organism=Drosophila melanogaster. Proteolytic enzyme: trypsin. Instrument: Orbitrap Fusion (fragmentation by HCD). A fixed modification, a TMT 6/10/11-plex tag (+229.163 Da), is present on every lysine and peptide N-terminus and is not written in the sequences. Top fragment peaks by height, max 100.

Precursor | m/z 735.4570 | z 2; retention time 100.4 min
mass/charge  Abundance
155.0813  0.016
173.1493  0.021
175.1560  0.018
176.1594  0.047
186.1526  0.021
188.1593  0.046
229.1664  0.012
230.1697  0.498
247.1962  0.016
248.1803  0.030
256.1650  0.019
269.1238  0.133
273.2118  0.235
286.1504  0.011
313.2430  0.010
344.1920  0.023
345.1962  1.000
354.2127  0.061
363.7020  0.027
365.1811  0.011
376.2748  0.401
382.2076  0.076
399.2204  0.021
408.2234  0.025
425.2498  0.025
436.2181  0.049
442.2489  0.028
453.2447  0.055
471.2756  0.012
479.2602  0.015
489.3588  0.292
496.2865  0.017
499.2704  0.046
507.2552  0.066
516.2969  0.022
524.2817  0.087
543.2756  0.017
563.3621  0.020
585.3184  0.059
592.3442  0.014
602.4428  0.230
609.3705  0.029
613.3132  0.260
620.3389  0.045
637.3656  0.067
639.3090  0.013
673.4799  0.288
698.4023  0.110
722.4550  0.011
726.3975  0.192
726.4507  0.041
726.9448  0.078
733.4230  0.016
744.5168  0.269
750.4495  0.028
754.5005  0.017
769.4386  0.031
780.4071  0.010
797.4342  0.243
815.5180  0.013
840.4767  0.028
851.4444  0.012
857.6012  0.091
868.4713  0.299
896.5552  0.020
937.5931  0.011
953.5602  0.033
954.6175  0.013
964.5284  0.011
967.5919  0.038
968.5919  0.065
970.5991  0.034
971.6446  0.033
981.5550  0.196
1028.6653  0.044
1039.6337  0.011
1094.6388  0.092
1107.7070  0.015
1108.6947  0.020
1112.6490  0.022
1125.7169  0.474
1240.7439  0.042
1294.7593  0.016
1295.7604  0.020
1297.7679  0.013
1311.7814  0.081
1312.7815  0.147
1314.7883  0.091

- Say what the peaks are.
  376.2748  y1 +K
489.3588  y2 +L
602.4428  y3 +L
673.4799  y4 +A
744.5168  y5 +A
857.6012  y6 +L
971.6446  y7 +N
1028.6653  y8 +G
1125.7169  y9 +P
563.3621  y9++
345.1962  b1 +D
442.2489  b2 +P
499.2704  b3 +G
613.3132  b4 +N
726.3975  b5 +L
797.4342  b6 +A
868.4713  b7 +A
981.5550  b8 +L
1094.6388  b9 +L
954.6175  y7-NH3
1108.6947  y9-NH3
780.4071  b6-NH3
851.4444  b7-NH3
964.5284  b8-NH3
471.2756  a3
585.3184  a4
698.4023  a5
769.4386  a6
840.4767  a7
953.5602  a8
726.4507  precursor-H2O++
726.9448  precursor-NH3++
155.0813  int(PG)
256.1650  int(LAA)
269.1238  int(PGN)
382.2076  int(PGNL)
453.2447  int(PGNLA)
524.2817  int(PGNLAA)
230.1697  intact tag

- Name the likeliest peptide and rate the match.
  DPGNLAALLK
Conf.: 0.99

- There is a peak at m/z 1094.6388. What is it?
  m/z: 1094.6388 | Ion: b9 | Description: the first 9 residues (DPGNLAALL), charge 1+